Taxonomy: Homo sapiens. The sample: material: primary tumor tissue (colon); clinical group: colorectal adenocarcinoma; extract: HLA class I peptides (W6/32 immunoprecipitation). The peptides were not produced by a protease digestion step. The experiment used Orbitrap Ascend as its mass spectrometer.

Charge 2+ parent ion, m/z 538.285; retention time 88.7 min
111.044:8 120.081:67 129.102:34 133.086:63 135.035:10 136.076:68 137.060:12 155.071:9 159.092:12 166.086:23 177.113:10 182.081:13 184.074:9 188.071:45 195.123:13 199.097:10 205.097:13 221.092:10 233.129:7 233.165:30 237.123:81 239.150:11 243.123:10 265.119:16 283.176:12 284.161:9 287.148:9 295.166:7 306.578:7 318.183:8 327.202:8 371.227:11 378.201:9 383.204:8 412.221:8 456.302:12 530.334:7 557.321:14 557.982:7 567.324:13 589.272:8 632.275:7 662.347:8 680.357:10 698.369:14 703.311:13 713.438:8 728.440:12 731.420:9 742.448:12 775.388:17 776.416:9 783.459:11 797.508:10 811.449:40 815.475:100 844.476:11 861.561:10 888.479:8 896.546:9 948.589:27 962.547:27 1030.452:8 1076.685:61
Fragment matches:
383.204 y3
567.324 y5
698.369 y6
811.449 y7
265.119 b2
378.201 b3
237.123 a2
136.076 Y immonium
Putative peptide: TYLMLANHL (confident)
Elemental formula: C49H78N12O13S
Calculated monoisotopic mass: 1074.5532 Da
Backbone bonds with an ion: 4 of 8
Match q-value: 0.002
From protein: 1,4-alpha-glucan-branching enzyme (GBE1, Q04446)
Location: 391-399
Order not fixed by the main ion series: T1-Y2, L5-A6, N7-L9